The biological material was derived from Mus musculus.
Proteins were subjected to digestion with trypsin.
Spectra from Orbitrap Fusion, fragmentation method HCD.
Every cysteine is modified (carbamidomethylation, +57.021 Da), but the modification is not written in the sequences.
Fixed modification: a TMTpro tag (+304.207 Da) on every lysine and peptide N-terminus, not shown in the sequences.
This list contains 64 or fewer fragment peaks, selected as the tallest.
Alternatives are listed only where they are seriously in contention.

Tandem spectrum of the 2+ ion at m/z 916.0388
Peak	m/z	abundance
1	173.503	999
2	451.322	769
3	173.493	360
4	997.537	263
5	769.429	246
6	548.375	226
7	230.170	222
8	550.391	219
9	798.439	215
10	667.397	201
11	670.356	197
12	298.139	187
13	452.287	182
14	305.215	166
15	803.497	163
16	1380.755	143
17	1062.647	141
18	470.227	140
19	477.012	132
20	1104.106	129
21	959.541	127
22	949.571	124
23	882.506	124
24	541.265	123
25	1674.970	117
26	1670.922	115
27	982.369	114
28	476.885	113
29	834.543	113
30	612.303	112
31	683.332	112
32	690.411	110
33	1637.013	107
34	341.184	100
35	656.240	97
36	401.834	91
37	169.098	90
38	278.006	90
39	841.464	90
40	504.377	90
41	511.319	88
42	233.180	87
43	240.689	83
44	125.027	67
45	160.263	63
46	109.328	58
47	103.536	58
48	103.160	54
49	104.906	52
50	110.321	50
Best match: FSMVIDNGIVK
Probability: 0.99
Error: +3.3 ppm
Backbone bonds with an ion: 7 of 10
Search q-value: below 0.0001
Protein's organism: Mus musculus
Neutral mass: 1830.063 Da
Matched peaks: 451.322: y1+ | 550.391: y2+ | 834.543: y5+ | 949.571: y6+ | 1062.647: y7+ | 690.411: y10++ | 452.287: b1+ | 670.356: b3+ | 769.429: b4+ | 882.506: b5+ | 997.537: b6+ | 1380.755: b10+ | 511.319: a2+ | 305.215: intact tag